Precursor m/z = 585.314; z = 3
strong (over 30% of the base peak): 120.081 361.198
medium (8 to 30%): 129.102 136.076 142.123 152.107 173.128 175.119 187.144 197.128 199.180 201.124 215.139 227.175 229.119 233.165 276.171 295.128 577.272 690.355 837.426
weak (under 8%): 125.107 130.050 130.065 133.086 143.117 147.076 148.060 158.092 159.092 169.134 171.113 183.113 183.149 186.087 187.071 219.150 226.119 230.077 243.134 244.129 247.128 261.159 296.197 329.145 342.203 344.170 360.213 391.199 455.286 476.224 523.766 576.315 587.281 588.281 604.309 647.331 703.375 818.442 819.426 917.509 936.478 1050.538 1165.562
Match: LTVFKDNVFLTDWR 99%
Modifications: none; Formula: C83H124N20O22; Monoisotopic mass: 1752.9199 Da; Backbone bonds with an ion: 11 of 13; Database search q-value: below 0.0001; Protein: Low-density lipoprotein receptor-related protein 2 (Lrp2, A2ARV4); Species: Mus musculus; Residues whose order the peaks leave open: L1-T2, V3-F4
Ion assignments: {"361.20": "y2", "120.08": "immonium F", "187.14": "a2", "690.36": "y5", "837.43": "y6", "577.27": "y4", "215.14": "b2", "175.12": "y1", "201.12": "int(TV)", "173.13": "int(TV-CO)", "197.13": "b2-H2O", "233.17": "int(FL-CO)", "276.17": "int(FK)", "476.22": "y3", "917.51": "b8", "244.13": "int(KD)", "1165.56": "y9", "296.20": "b3-H2O", "344.17": "y2-NH3", "818.44": "b7", "159.09": "immonium W", "261.16": "int(FL)", "230.08": "int(DN)", "647.33": "y10^2", "158.09": "y1-NH3", "329.15": "int(DNV)", "1050.54": "y8", "183.11": "int(TV-H2O)", "391.20": "int(FKD)"}

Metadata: The biological source of the sample is Mus musculus. Conditions of this sample: material: kidney mitochondrial membranes; genotype: wild type; health: healthy; time: age 4-5 weeks. Cleavage enzyme: trypsin. Setup: Q Exactive HF, HCD.